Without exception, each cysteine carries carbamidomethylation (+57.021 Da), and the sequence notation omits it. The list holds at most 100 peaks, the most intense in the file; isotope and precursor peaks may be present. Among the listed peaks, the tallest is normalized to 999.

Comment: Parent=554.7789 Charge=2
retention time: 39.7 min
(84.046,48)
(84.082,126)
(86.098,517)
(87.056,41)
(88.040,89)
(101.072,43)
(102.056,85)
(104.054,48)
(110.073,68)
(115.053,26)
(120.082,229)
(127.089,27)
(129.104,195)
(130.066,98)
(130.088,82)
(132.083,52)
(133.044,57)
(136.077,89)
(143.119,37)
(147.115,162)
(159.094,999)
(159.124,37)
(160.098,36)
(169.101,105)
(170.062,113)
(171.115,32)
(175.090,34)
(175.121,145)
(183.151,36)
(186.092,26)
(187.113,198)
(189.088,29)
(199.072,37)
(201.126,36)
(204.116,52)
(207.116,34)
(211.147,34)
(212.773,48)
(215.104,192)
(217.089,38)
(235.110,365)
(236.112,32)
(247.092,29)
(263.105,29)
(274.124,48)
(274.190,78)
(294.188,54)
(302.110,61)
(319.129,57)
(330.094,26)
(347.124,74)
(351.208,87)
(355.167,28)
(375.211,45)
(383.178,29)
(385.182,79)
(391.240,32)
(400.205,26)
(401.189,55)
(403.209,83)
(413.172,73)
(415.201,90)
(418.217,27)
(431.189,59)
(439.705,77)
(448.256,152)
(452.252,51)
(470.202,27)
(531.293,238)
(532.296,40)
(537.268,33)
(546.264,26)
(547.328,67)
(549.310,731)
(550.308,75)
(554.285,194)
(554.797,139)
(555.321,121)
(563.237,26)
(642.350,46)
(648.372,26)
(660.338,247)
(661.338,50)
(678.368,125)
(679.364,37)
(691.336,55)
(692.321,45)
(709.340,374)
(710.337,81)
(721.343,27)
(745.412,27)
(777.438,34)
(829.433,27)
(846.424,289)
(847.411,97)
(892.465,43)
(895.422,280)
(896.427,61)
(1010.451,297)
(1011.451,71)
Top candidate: ESDVMVGPFK (probable)
Mods: none
Chemical formula: C49H77N11O16S
Monoisotopic mass: 1107.5270 Da
Precursor error: +14.6 ppm
Share of listed intensity explained: 16%
Protein match: PALM2-AKAP2 fusion protein (PALM2AKAP2, Q9Y2D5)
Protein positions: 932-941
Precursor neutral mass: 1107.543 Da
Specificity: one end was not made by the enzyme
Peak labels: {"147.115": "y_1", "391.240": "y_3", "448.256": "y_4", "547.328": "y_5", "678.368": "y_6", "777.438": "y_7", "892.465": "y_8", "129.104": "y_1-H2O", "130.088": "y_1-NH3", "199.072": "b_2-H2O", "413.172": "b_4-H2O", "102.056": "a_1", "189.088": "a_2", "546.264": "p-NH3 2+", "84.046": "imm. E-H2O", "84.082": "imm. K-NH3", "88.040": "imm. D", "104.054": "imm. M", "120.082": "imm. F"}

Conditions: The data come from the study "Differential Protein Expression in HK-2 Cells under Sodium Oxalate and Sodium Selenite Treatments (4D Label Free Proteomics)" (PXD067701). The sample is from Homo sapiens. Recorded for this sample: strain: HK-2; material: cells. For digestion, trypsin was used. Acquisition details: instrument Q Exactive, fragmentation HCD.